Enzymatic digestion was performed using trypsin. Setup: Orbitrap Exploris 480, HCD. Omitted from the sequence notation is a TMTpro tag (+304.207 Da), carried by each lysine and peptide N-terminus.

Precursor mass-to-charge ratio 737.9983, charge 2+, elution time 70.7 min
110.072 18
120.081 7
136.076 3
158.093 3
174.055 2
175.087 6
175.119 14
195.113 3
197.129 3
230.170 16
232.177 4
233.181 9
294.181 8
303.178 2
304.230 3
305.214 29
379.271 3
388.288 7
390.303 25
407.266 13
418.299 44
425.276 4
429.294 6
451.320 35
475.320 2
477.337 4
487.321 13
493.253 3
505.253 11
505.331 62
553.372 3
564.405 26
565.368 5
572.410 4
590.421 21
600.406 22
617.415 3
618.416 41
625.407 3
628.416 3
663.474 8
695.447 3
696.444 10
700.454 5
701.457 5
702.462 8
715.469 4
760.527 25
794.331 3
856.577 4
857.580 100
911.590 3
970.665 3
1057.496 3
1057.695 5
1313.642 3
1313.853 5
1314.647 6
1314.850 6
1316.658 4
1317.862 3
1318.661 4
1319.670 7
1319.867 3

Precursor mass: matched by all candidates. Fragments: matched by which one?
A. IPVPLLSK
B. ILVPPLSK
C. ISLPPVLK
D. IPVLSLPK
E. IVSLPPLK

C
Number of matched b and y ions: 3 for A, 3 for B, 13 for C, 3 for D and 5 for E.

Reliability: firm
Peaks accounted for:
- 451.320: y1
- 564.405: y2
- 663.474: y3
- 760.527: y4
- 857.580: y5
- 429.294: y5^2
- 970.665: y6
- 1057.695: y7
- 418.299: b1
- 505.331: b2
- 618.416: b3
- 715.469: b4
- 911.590: b6
- 487.321: b2-H2O
- 600.406: b3-H2O
- 390.303: a1
- 477.337: a2
- 590.421: a3
- 195.113: PP internal
- 197.129: PV internal
- 294.181: PPV internal
- 407.266: LPPV internal
- 305.214: tag ion